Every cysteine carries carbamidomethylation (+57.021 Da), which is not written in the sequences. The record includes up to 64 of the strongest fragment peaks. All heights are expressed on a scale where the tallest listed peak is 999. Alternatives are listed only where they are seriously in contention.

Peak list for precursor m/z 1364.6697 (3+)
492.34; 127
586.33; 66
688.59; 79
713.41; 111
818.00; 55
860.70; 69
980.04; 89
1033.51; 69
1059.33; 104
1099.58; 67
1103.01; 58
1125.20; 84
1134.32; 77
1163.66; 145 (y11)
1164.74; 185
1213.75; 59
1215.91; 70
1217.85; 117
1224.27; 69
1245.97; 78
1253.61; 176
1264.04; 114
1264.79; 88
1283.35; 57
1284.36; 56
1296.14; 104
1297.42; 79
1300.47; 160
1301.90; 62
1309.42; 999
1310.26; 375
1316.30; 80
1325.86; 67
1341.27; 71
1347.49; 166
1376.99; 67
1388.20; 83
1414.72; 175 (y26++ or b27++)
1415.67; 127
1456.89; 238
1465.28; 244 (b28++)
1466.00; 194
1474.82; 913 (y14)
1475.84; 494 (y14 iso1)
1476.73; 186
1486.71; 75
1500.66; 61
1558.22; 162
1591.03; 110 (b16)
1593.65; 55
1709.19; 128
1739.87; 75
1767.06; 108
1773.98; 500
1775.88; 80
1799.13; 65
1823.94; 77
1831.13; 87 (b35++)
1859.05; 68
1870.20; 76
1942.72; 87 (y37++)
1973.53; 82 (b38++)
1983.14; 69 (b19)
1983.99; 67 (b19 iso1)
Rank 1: HAPAAIGPYSQ[Deamidated]GIIVNNMFYSSGQIPLTPSGEM[Oxidation]VN[Deamidated]GDIK
Certainty: 35%
Competing matches: HAPAAIGPYSQGIIVNNMFYSSGQ[Deamidated]IPLTPSGEM[Oxidation]VN[Deamidated]GDIK, 10%; HAPAAIGPYSQGIIVNN[Deamidated]MFYSSGQIPLTPSGEM[Oxidation]VN[Deamidated]GDIK, 10%; HAPAAIGPYSQGIIVN[Deamidated]NMFYSSGQIPLTPSGEM[Oxidation]VN[Deamidated]GDIK, 10%
Measured neutral mass: 4090.987 Da

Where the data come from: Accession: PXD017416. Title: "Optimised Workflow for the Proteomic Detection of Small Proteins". Material from Bacillus subtilis subsp. subtilis str. 168 was analysed. Conditions of this sample: strain: 168 trp+; material: cells (intracellular proteins); extract: Lys-C digest; method: LTQ Orbitrap Elite, CID. MS2 fragmentation method: CID. Fragment m/z values are accurate only to about 0.5.